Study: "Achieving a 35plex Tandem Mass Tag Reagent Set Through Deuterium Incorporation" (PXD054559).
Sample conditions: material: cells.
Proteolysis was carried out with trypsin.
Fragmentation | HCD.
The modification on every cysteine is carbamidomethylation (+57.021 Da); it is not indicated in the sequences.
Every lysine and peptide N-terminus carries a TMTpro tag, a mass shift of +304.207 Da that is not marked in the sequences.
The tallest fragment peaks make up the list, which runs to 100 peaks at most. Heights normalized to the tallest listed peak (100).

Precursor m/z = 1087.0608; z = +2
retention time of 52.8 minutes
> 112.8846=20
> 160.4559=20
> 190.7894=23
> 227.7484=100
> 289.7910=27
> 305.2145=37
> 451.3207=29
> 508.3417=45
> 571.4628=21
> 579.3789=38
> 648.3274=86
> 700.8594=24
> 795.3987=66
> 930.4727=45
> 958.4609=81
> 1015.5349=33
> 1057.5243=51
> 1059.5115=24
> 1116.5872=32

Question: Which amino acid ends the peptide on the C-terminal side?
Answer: The residue is lysine (K).

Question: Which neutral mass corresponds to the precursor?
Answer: M = (m/z − 1.00728) × 2 = 2172.107 Da.

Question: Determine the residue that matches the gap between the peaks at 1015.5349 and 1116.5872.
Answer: The observed gap, 101.0523, agrees with the residue mass of threonine (T), 101.0477.

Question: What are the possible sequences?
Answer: NNDFYVTGESYAGK 99%

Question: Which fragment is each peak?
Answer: 305.2145 (whole tag), 451.3207 (y1), 508.3417 (y2), 579.3789 (y3), 648.3274 (b3), 795.3987 (b4), 958.4609 (b5), 1015.5349 (y7), 1057.5243 (b6), 1116.5872 (y8)

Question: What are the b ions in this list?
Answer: b3, b4, b5 and b6.